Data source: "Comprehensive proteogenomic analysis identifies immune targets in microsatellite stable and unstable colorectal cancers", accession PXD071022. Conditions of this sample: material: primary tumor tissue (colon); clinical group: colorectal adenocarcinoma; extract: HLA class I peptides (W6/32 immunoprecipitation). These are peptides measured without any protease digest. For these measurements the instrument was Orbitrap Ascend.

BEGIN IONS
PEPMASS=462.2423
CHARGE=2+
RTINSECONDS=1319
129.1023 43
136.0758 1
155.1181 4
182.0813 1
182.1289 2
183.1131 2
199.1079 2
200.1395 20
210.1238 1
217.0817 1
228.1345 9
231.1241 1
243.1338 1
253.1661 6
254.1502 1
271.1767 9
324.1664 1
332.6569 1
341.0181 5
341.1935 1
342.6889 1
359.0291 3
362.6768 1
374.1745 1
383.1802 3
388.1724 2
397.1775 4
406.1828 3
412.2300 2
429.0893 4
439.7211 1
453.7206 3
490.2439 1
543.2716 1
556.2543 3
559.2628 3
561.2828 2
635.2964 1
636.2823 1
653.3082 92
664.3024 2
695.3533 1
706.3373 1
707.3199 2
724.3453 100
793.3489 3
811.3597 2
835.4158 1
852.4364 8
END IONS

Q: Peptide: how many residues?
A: The peptide has 8 residues.

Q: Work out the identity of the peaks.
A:
* 182.0813 = y1
* 556.2543 = y4
* 653.3082 = y5
* 724.3453 = y6
* 362.6768 = y6(2+)
* 852.4364 = y7
* 200.1395 = b2
* 271.1767 = b3
* 228.1345 = b5(2+)
* 635.2964 = y5-18
* 636.2823 = y5-17
* 706.3373 = y6-18
* 707.3199 = y6-17
* 835.4158 = y7-17
* 182.1289 = b2-18
* 183.1131 = b2-17
* 253.1661 = b3-18
* 254.1502 = b3-17
* 341.1935 = int(PSR)
* 412.2300 = int(APSR)
* 136.0758 = immonium Y

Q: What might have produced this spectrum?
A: AKAPSRMY
Confidence in the match: 99%

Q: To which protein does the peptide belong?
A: Echinoderm microtubule-associated protein-like 3 (EML3, Q32P44), residues 828 to 835.

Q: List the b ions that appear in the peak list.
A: b2, b3 and b5.

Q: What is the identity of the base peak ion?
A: The ion y6 gives the peak at m/z 724.3453; it corresponds to the last 6 residues (APSRMY), charge 1+.